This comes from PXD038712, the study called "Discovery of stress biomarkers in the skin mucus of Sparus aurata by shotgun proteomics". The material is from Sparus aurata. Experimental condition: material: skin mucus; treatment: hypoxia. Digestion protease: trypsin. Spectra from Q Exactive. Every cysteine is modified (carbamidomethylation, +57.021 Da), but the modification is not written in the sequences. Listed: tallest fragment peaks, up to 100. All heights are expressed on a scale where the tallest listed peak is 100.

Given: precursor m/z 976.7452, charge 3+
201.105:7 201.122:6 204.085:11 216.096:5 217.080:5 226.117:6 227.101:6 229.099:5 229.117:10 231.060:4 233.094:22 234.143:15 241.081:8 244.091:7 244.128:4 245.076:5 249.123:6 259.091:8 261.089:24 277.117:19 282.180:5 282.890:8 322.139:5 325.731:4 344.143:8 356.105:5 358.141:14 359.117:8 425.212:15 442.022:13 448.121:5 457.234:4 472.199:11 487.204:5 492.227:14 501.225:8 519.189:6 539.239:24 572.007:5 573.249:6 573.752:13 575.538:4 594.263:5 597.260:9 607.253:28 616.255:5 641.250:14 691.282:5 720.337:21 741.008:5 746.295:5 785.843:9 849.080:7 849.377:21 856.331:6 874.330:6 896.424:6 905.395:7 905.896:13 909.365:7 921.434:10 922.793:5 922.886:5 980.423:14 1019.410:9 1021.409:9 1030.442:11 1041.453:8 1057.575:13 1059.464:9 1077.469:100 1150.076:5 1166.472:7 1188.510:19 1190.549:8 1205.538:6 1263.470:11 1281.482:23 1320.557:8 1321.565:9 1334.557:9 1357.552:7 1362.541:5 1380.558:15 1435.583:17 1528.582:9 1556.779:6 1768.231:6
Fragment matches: 201.11 (internal PM-28) | 201.12 (internal LD-28) | 216.10 (internal DQ-28) | 217.08 (internal ES) | 226.12 (internal QP) | 229.10 (internal PM) | 229.12 (internal LD) | 231.06 (internal DD) | 233.09 (a2) | 234.14 (y2) | 241.08 (internal EE-18) | 244.09 (internal DQ) | 244.13 (internal DK) | 245.08 (internal ED) | 249.12 (internal FE-28) | 259.09 (internal EE) | 261.09 (b2) | 277.12 (internal FE) | 344.14 (internal EDV) | 358.14 (internal PME) | 359.12 (internal DDQ) | 472.20 (internal QEDV) | 487.20 (internal EIDE) | 492.23 (y4) | 501.23 (internal EDKQ) | 519.19 (b4-18) | 539.24 (y9^2) | 594.26 (y10-18^2) | 607.25 (y5) | 641.25 (b10^2) | 720.34 (y6) | 849.38 (y7) | 909.37 (b7) | 980.42 (y8) | 1019.41 (b8-18) | 1059.46 (y9-18) | 1077.47 (y9) | 1166.47 (b9) | 1188.51 (y10-17) | 1205.54 (y10) | 1263.47 (b10-18) | 1281.48 (b10) | 1320.56 (y11) | 1321.57 (y11 isotope) | 1334.56 (y22^2) | 1362.54 (b11-18) | 1380.56 (b11) | 1435.58 (y12)
Sequences that fit: {"EMFEEDKQEDVLDDQPMEIDEESK": "firm, 99%"}
Modified residues: none
Monoisotopic mass: 2927.2212 Da
Error: -2.5 ppm
Intensity explained: 68%
Bonds covered: 15 of 23
Stretches of unproven order: E1-M2, F3-K7, Q8-E9, S23-K24